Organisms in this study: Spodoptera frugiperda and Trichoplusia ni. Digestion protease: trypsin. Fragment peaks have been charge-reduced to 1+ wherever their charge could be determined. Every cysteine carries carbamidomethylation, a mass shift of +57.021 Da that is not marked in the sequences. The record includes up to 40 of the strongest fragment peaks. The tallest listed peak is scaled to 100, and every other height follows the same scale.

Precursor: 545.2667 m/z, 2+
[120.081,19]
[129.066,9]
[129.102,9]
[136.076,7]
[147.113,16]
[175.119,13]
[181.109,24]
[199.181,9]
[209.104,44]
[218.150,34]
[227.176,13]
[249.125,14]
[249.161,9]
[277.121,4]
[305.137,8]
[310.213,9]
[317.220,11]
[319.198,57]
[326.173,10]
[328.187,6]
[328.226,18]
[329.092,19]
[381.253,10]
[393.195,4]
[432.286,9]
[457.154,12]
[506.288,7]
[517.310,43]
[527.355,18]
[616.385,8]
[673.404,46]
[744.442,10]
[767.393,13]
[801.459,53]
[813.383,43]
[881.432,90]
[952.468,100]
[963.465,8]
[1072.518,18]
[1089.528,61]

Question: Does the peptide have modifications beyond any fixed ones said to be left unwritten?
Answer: No modifications to list.

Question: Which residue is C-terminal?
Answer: That is arginine (R).

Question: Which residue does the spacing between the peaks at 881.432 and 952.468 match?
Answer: The spacing of 71.036 matches alanine (A), whose residue mass is 71.037.

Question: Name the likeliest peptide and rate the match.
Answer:
  HANNFIMSR, probability 98%

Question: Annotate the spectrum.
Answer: 175.119 -> y1+, 393.195 -> y3+, 767.393 -> y6+, 881.432 -> y7+, 952.468 -> y8+, 209.104 -> b2+, 305.137 -> b3-H2O+, 181.109 -> a2+, 1089.528 -> prec+, 120.081 -> imm. F

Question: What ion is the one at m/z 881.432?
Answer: m/z 881.432 = y7+; the last 7 residues (NNFIMSR), charge 1+.

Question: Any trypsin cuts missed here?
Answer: No site was missed.